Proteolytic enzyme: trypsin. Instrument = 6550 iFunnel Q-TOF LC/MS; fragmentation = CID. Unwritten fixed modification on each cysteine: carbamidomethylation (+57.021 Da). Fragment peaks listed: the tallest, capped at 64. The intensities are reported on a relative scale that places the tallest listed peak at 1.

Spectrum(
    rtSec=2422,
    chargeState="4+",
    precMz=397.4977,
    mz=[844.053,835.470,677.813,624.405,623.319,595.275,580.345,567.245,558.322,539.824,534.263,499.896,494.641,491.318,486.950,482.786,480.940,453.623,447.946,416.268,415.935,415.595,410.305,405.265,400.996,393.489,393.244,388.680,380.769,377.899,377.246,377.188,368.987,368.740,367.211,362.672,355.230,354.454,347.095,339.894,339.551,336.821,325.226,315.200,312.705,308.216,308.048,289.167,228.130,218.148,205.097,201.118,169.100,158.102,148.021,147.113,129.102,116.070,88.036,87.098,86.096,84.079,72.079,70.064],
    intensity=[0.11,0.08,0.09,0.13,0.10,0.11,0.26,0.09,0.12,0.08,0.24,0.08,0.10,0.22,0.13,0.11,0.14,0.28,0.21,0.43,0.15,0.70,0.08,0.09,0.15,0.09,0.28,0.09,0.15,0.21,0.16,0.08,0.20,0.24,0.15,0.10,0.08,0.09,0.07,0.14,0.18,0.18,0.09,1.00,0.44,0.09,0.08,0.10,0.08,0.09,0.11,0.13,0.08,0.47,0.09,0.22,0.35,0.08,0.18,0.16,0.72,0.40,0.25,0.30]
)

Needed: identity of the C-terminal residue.
K = lysine.

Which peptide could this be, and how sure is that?
DLKEHVIKPVIPAK
Probability: 0.99
Competing matches: nothing close

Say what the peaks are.
immonium P at 70.064 | immonium V at 72.079 | immonium L/I at 86.096 | immonium L/I iso1 at 87.098 | y(1)-H2O at 129.102 | y(1) at 147.113 | y(2) at 218.148 | y(6)²⁺ at 312.705 | y(3) at 315.200 | internal KPV at 325.226 | y(13)⁴⁺ at 368.740 | y(13)⁴⁺ iso1 at 368.987 | prec-NH3⁴⁺ at 393.244 | y(12)³⁺ at 453.623 | y(13)³⁺ at 491.318 | b(10)²⁺ at 580.345 | b(5) at 623.319 | y(6) at 624.405 | b(7) at 835.470